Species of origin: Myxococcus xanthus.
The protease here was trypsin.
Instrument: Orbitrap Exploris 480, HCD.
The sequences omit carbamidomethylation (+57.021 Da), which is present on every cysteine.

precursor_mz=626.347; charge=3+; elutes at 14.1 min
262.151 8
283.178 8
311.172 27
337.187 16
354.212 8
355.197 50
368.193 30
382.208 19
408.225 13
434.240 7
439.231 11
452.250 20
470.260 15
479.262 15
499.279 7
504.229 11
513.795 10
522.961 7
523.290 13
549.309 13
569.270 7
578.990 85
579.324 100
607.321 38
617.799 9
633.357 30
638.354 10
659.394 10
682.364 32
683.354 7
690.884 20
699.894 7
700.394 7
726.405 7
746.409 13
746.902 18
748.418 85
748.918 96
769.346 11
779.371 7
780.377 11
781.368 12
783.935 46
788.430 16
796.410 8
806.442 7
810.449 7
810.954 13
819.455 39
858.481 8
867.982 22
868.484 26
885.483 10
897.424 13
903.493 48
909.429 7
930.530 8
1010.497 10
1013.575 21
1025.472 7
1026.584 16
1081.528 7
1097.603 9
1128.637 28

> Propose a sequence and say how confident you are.
AAPAAPAAQPKPPAPAPEKP - 99%

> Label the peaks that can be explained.
262.151 y5-H2O++ | 283.178 a4 | 311.172 b4 | 337.187 internal PAAP | 354.212 a5 | 355.197 y7++ | 368.193 internal PAAQ | 382.208 b5 | 408.225 internal PAAPA | 434.240 internal PPAPA | 452.250 y9++ | 470.260 y4 | 479.262 b6 | 523.290 y5-H2O | 578.990 y18+++ | 579.324 y18+++ 13C | 638.354 y6 | 690.884 y14-H2O++ | 699.894 y14++ | 700.394 y14++ 13C | 748.418 y15++ | 748.918 y15++ 13C | 783.935 y16++ | 788.430 y8-H2O | 806.442 y8 | 810.449 y17-H2O++ | 810.954 y17-H2O++ 13C | 819.455 y17++ | 867.982 y18++ | 868.484 y18++ 13C | 885.483 y9-H2O | 903.493 y9 | 1013.575 y10-H2O | 1128.637 y11